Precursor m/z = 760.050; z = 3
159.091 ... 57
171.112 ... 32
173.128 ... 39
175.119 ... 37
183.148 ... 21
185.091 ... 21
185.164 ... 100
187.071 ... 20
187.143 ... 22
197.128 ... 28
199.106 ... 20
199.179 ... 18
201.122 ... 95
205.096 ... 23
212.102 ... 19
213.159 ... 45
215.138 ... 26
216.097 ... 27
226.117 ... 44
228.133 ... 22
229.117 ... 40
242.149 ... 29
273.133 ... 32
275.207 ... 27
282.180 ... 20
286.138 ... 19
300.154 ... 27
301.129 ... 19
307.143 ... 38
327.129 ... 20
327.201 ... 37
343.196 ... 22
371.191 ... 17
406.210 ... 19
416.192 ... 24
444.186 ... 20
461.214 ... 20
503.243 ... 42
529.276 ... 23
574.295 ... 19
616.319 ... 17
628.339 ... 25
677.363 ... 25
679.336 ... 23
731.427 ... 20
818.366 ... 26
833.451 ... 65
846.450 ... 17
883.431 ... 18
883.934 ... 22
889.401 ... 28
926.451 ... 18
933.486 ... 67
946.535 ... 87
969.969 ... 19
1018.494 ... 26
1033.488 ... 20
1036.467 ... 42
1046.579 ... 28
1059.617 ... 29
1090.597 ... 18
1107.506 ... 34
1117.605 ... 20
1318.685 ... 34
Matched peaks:
ion	m/z
W immonium	159.091
a_2	185.164
b_2	213.159
y_2	275.207
b_3	327.201
VDK internal	343.196
y_6	731.427
y_7	846.450
y_16(2+)	883.431
y_16(2+) 13C	883.934
y_8	933.486
y_18(2+)	1033.488
y_10	1117.605
y_12	1318.685
Assignment: LVNWSC(+57.02)SLNSAISDIEVDKK
How sure: 0.99
Runners-up: none in contention
Chemical formula: C98H160N26O34S | Monoisotopic mass: 2277.1311 Da | Matched intensity: 26% | Backbone bonds with an ion: 9 of 19 | Organism: Sparus aurata | Neutral mass: 2277.128 Da

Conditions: The sample was sourced from Sparus aurata. Enzyme used for proteolysis: trypsin. Analysis was carried out on Q Exactive.